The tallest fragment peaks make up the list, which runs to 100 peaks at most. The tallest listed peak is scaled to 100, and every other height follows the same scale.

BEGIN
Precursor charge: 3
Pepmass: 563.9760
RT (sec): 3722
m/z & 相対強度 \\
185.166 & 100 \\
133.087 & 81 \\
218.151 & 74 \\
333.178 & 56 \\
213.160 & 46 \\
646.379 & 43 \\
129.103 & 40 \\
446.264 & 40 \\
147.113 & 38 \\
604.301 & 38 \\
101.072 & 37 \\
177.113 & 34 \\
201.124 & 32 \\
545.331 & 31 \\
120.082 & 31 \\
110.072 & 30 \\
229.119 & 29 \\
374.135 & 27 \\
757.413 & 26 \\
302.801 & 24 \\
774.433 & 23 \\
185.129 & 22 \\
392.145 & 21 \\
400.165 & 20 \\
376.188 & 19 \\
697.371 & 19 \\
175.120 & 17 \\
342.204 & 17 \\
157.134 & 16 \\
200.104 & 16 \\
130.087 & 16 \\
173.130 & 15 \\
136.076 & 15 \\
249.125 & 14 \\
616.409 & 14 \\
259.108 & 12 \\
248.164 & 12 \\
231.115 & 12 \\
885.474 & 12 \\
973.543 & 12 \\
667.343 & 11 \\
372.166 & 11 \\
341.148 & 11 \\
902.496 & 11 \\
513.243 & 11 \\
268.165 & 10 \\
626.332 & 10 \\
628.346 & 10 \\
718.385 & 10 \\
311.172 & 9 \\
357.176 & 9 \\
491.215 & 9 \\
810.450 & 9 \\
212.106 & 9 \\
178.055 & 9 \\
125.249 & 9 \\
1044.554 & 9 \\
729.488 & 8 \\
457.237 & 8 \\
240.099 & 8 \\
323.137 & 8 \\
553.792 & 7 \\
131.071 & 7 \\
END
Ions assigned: 147.11: y1 +K, 218.15: y2 +A, 333.18: y3 +D, 446.26: y4 +I, 545.33: y5 +V, 646.38: y6 +T, 774.43: y7 +Q, 902.50: y8 +Q, 973.54: y9 +A, 213.16: b2 +IV, 342.20: b3 +E, 604.30: b5 +FD, 129.10: y1-H2O, 130.09: y1-NH3, 201.12: y2-NH3, 757.41: y7-NH3, 885.47: y8-NH3, 185.17: a2, 157.13: LA-CO internal, 185.13: LA internal, 200.10: AQ internal, 229.12: VE internal, 374.14: EFD-H2O internal, 376.19: VEF internal, 392.15: EFD internal, 491.22: VEFD internal, 101.07: imm. Q, 120.08: imm. F
Sequences that fit:
1. IVEFDLAQQTVIDAK [99%]
Mods: none | Chemical formula: C76H124N18O25 | Intensity explained: 63%

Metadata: The study covers Mus musculus and Rattus norvegicus. Protein digestion was performed with trypsin. Fragmentation method: HCD.